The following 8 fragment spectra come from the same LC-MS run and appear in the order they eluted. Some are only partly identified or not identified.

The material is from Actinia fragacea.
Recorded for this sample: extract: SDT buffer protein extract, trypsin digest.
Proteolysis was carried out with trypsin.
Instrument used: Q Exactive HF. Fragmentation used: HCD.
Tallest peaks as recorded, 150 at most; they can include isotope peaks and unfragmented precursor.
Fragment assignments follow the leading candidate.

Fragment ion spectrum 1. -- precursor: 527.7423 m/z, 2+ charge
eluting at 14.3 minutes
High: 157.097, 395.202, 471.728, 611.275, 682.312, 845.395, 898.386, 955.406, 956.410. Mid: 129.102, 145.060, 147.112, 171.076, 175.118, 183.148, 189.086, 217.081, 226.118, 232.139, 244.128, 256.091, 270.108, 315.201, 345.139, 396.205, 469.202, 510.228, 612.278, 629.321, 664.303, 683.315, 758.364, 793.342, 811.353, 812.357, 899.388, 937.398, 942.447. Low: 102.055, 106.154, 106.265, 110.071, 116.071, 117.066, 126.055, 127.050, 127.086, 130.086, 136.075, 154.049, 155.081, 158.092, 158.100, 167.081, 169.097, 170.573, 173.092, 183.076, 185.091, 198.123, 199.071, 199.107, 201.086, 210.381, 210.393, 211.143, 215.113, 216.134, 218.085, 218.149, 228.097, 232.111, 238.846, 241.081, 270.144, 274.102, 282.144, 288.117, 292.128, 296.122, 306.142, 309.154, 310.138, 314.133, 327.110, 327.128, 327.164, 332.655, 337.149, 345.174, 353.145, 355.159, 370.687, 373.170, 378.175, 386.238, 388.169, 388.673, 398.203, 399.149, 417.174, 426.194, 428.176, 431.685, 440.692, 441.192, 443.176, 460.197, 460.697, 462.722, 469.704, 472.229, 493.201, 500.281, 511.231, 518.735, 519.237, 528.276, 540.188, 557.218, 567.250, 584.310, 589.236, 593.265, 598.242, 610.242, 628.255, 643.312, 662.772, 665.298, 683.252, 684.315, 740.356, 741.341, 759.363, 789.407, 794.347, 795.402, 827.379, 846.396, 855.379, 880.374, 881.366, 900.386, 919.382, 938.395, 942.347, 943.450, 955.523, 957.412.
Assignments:
175.118	y1
232.139	y2
395.202	y3
510.228	y4
611.275	y5
306.142	y5^2+
682.312	y6
811.353	y7
898.386	y8
955.406	y9
157.097	b2
244.128	b3
373.170	b4
158.092	y1-17
215.113	y2-17
378.175	y3-17
493.201	y4-17
593.265	y5-18
664.303	y6-18
332.655	y6-18^2+
793.342	y7-18
881.366	y8-17
440.692	y8-18^2+
937.398	y9-18
469.202	y9-18^2+
226.118	b3-18
355.159	b4-18
426.194	b5-18
129.102	a2
216.134	a3
345.174	a4
518.735	prec-18^2+
117.066	internal GS-28
127.050	internal GS-18
145.060	internal GS
155.081	internal AT-18
173.092	internal AT
183.076	internal EA-18
189.086	internal SE-28
199.071	internal SE-18
201.086	internal EA
217.081	internal SE
256.091	internal GSE-18
270.108	internal SEA-18
274.102	internal GSE
288.117	internal SEA
345.139	internal GSEA
102.055	imm. E
136.075	imm. Y
158.100	b2 M+1
218.085	internal SE M+1
396.205	y3 M+1
441.192	y8-18^2+ M+1
469.704	y9-18^2+ M+1
511.231	y4 M+1
612.278	y5 M+1
683.315	y6 M+1
684.315	y6 M+2
794.347	y7-18 M+1
812.357	y7 M+1
899.388	y8 M+1
900.386	y8 M+2
938.395	y9-18 M+1
956.410	y9 M+1
957.412	y9 M+2
Suggested sequence: VGSEATDYGR 99%
Mods: none

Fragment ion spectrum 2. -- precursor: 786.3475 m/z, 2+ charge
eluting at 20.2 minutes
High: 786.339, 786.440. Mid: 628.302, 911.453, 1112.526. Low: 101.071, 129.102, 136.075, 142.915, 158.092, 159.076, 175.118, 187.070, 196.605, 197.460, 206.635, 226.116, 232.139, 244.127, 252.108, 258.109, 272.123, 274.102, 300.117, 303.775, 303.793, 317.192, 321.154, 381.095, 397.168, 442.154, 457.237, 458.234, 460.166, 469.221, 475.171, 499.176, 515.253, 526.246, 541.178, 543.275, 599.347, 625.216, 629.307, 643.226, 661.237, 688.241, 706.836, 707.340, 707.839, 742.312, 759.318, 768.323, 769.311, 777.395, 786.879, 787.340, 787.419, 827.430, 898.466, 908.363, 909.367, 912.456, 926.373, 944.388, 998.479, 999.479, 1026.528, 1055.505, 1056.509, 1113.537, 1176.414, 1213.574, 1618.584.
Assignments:
175.118	y1
232.139	y2
458.234	y4
515.253	y5
628.302	y6
911.453	y9
998.479	y10
1055.505	y11
1112.526	y12
1213.574	y13
187.070	b2
460.166	b5
661.237	b8
944.388	b11
158.092	y1-17
442.154	b5-18
499.176	b6-18
643.226	b8-18
926.373	b11-18
159.076	a2
274.102	a3
258.109	internal GSP(ox)
397.168	internal P(ox)GPE
629.307	y6 M+1
912.456	y9 M+1
999.479	y10 M+1
1056.509	y11 M+1
1113.537	y12 M+1
Suggested sequence: GEDGTGGSP(ox)GLP(ox)GPEGR 70%

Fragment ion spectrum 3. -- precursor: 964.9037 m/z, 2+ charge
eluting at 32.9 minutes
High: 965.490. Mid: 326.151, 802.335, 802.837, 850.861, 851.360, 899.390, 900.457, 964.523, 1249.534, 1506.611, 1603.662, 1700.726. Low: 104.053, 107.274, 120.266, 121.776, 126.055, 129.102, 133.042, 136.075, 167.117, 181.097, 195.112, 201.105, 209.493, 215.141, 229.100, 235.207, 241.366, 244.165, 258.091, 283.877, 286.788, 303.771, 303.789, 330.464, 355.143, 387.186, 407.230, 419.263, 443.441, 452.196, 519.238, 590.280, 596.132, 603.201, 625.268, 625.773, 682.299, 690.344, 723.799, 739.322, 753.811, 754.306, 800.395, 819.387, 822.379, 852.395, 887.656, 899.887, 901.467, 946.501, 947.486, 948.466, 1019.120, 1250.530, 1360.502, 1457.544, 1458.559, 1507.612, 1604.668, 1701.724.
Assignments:
244.165	y2
407.230	y3
822.379	y7
1249.534	y11
625.268	y11^2+
1506.611	y13
753.811	y13^2+
1603.662	y14
802.335	y14^2+
1700.726	y15
850.861	y15^2+
899.390	y16^2+
229.100	b2
326.151	b3
129.102	y1-18
201.105	a2
167.117	internal PP-28
195.112	internal PP
258.091	internal PC(cam)
355.143	internal PPC(cam)
452.196	internal PPPC(cam)
104.053	imm. M
133.042	imm. C(cam)
136.075	imm. Y
625.773	y11^2+ M+1
754.306	y13^2+ M+1
802.837	y14^2+ M+1
851.360	y15^2+ M+1
899.887	y16^2+ M+1
1250.530	y11 M+1
1507.612	y13 M+1
1604.668	y14 M+1
1701.724	y15 M+1
Suggested sequence: MPPPPC(cam)PP(ox)GC(cam)PSAC(cam)YPK 35%

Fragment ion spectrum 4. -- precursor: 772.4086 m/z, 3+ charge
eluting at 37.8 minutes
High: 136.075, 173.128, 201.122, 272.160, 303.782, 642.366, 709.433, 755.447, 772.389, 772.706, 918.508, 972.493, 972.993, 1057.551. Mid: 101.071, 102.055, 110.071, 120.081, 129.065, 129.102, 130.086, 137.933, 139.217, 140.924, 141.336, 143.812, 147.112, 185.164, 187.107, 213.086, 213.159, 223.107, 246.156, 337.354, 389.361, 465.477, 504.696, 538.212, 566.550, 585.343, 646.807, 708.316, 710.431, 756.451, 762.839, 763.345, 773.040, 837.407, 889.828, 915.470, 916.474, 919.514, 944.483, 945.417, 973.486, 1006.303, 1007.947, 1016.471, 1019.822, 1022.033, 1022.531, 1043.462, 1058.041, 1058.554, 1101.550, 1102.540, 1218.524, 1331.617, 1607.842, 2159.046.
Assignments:
147.112	y1
585.343	y5
642.366	y6
755.447	y7
918.508	y8
972.493	y18^2+
1022.033	y19^2+
1057.551	y20^2+
201.122	b2
272.160	b3
129.102	y1-18
130.086	y1-17
173.128	a2
101.071	imm. Q
102.055	imm. E
110.071	imm. H
136.075	imm. Y
756.451	y7 M+1
919.514	y8 M+1
972.993	y18^2+ M+1
1022.531	y19^2+ M+1
Suggested sequence: SLAVGELSHSSNTLYIGGRPQK selected as M+1 90%
Mods: none

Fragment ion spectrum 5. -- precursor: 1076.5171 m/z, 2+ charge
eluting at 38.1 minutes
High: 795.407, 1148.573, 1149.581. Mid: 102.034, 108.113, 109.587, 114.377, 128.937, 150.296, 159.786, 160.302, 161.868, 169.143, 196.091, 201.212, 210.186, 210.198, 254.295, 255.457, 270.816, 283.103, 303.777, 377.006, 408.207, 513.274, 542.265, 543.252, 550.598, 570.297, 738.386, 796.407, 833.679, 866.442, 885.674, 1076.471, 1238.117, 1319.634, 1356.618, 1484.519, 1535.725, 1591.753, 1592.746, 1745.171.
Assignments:
513.274	y5
570.297	y6
738.386	y8
795.407	y9
866.442	y10
1148.573	y13
1319.634	y15
1591.753	y18
1356.618	b15
283.103	b4-17
542.265	b6-18
543.252	b6-17
796.407	y9 M+1
1149.581	y13 M+1
1592.746	y18 M+1
Suggested sequence: GNAGLFGSQGNPGQAGPAGPSGPR selected as M+1 90%
Mods: none

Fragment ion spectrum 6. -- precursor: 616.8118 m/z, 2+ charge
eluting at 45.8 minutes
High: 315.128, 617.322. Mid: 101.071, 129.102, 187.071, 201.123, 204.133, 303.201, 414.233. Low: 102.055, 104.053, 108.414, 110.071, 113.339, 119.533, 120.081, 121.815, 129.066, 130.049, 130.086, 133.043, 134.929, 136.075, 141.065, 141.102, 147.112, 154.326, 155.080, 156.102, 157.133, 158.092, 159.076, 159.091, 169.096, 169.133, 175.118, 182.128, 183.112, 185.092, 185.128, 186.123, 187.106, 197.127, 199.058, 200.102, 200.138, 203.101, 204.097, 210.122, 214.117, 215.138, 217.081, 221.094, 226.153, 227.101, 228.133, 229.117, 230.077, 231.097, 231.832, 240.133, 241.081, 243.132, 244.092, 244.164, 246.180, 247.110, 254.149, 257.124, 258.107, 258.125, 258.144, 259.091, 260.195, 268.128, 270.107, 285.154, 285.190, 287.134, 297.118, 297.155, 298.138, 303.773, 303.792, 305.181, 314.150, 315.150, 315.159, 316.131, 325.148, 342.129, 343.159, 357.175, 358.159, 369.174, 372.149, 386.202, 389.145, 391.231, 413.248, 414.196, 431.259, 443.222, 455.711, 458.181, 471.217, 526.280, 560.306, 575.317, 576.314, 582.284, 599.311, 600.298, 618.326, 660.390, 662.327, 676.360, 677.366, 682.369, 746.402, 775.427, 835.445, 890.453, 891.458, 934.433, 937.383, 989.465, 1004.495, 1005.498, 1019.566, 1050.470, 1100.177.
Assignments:
147.112	y1
244.164	y2
391.231	y3
575.317	y5
676.360	y6
775.427	y7
890.453	y8
1004.495	y9
229.117	b2
343.159	b3
458.181	b4
989.465	b9
129.102	y1-18
130.086	y1-17
226.153	y2-18
325.148	b3-18
201.123	a2
315.159	a3
120.081	imm. F
677.366	y6 M+1
891.458	y8 M+1
1005.498	y9 M+1
Suggested sequence: DINDVTPSFPK 95%
Mods: none

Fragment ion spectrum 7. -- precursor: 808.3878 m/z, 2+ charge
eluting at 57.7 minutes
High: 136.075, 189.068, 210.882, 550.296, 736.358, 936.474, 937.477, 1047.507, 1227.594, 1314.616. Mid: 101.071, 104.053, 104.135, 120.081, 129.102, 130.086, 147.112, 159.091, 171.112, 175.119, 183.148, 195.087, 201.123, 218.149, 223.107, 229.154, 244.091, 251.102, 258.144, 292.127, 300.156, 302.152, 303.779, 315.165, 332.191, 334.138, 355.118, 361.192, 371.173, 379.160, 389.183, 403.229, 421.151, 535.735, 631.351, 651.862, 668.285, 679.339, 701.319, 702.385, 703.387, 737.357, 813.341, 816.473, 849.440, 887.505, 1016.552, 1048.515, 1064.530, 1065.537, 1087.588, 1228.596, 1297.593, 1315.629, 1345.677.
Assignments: none
Suggested sequence: unknown

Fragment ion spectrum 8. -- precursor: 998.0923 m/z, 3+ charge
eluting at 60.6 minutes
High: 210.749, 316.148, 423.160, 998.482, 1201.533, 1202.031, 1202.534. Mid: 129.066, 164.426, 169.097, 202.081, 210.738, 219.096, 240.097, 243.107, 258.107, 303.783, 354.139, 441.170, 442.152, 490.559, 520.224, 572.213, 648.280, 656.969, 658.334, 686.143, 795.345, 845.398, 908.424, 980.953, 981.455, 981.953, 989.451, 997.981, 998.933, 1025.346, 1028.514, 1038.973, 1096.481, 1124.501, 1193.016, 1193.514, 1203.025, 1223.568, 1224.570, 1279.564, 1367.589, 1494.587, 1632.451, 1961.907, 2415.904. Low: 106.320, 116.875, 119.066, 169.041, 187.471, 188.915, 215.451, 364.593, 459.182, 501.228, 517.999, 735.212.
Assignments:
520.224	y4
648.280	y5
795.345	y6
908.424	y7
1124.501	y9
1223.568	y10
845.398	y14^2+
980.953	y17^2+
1201.533	y21^2+
1367.589	y24^2+
258.107	b2
459.182	b4
1193.016	y21-17^2+
240.097	b2-18
354.139	b3-18
441.170	b4-18
442.152	b4-17
572.213	b5-18
202.081	internal NS
243.107	internal QN
316.148	internal VSE
981.455	y17^2+ M+1
981.953	y17^2+ M+2
1193.514	y21-17^2+ M+1
1202.031	y21^2+ M+1
1202.534	y21^2+ M+2
1224.570	y10 M+1
Suggested sequence: EQNSMPNDDP(ox)ASHDTIVSEIFQEEDK selected as M+1 85%
Mods: oxidation on P10